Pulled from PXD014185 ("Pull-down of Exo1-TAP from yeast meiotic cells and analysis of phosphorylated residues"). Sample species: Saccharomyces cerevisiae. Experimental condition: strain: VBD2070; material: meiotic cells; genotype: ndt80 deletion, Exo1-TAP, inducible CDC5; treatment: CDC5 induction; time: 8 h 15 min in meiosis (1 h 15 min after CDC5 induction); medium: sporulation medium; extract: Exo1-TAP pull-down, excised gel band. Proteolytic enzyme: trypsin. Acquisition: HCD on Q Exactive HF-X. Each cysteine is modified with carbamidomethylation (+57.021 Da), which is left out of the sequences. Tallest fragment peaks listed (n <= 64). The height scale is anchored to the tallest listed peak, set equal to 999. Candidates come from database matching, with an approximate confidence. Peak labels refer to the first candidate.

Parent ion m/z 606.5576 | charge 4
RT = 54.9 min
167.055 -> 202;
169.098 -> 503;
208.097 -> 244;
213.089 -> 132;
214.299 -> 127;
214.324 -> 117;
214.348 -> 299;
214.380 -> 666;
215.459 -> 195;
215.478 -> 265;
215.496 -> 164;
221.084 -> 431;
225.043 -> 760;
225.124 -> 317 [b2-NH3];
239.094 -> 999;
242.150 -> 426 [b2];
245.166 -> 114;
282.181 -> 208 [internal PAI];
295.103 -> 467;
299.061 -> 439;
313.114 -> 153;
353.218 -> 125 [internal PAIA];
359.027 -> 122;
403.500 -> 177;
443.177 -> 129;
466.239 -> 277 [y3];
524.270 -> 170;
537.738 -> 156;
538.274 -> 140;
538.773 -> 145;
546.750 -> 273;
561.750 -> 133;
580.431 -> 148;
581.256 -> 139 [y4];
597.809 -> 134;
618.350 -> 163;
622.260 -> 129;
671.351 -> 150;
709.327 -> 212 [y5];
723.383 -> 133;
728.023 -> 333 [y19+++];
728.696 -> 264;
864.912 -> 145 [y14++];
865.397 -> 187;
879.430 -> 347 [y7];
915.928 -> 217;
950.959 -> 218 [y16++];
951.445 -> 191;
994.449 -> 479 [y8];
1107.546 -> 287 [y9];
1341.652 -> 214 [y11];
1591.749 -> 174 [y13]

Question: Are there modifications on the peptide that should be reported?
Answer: No, there is none to report.

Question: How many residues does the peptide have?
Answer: It contains 21 residues.

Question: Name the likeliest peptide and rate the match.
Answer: LQPAIATHYSPHLDGLQDYQR (0.99)

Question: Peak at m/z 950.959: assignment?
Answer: At m/z 950.959 the ion is y16++, which denotes the last 16 residues (ATHYSPHLDGLQDYQR), charge 2+.

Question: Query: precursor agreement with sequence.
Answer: The expected m/z is 606.5580, making the error -0.7 ppm.